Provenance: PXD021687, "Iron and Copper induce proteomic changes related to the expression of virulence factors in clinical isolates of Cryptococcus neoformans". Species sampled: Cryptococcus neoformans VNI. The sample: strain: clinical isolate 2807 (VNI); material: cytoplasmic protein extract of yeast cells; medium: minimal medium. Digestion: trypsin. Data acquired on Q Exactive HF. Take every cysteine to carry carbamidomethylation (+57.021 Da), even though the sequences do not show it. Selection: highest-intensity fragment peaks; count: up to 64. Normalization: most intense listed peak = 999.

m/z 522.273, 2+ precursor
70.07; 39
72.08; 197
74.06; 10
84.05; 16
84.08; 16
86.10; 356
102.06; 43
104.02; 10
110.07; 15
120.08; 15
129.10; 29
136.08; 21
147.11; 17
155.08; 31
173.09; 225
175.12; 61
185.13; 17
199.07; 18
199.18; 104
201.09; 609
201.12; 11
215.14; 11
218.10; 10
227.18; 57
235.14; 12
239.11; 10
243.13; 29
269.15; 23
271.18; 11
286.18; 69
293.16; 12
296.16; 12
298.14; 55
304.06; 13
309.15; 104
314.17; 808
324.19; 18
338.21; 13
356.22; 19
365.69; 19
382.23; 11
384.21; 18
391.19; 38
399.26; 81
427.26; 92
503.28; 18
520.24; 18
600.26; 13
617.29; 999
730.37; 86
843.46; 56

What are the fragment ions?
mz,ion
175.12,y1
391.19,y3
520.24,y4
617.29,y5
309.15,y5²⁺
730.37,y6
365.69,y6²⁺
843.46,y7
201.09,b2
314.17,b3
427.26,b4
600.26,y5-NH3
296.16,b3-H2O
173.09,a2
286.18,a3
399.26,a4
199.18,internal LL-CO
215.14,internal EL-CO
227.18,internal LL
243.13,internal EL
338.21,internal ELL-H2O
356.22,internal ELL
70.07,immonium P
84.05,immonium E-H2O
86.10,immonium L/I
102.06,immonium E

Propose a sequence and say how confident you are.
AELLPESER - 0.99

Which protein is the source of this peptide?
DUF6987 domain-containing protein (CNAG_00848, J9VK61), residues 574 to 582.

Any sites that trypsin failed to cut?
It has none.

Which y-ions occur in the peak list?
y1, y3, y4, y5, y6 and y7.

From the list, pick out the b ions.
b2, b3 and b4.